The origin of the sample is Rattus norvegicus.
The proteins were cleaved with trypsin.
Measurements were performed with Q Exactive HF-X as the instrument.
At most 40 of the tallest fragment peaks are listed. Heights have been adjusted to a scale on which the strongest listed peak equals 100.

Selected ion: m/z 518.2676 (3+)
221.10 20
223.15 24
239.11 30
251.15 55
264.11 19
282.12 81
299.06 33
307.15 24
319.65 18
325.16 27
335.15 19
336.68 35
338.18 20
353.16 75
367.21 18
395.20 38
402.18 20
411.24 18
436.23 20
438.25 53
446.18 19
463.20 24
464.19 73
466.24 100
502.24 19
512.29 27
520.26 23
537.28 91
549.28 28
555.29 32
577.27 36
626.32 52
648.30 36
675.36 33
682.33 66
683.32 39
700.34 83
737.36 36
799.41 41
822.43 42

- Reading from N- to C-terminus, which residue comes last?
  A = alanine.

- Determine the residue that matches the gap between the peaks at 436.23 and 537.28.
  The difference is 101.05, which corresponds to threonine (T), residue mass 101.05.

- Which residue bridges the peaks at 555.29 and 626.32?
  Delta = 71.03; match: alanine (A) (residue mass 71.04).

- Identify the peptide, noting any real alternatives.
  {"NAIHTYVQAGSHIAA": "99%"}

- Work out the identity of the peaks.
  264.11 [int GSH-H2O], 282.12 [int GSH], 338.18 [int SHI], 353.16 [int AGSH], 402.18 [int HTY], 411.24 [y4], 436.23 [b4], 520.26 [b5-NH3], 537.28 [b5], 555.29 [y6], 626.32 [y7], 675.36 [y13-H2O++], 682.33 [b6-H2O], 683.32 [b6-NH3], 700.34 [b6], 737.36 [y8-NH3], 799.41 [b7]

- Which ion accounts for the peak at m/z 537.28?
  m/z 537.28: b5, the first 5 residues (NAIHT), charge 1+.

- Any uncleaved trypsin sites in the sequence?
  Count: 0.

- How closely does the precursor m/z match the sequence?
  Theoretical m/z = 518.2671, thus error = +1.0 ppm.

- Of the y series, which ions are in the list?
  y4, y6 and y7.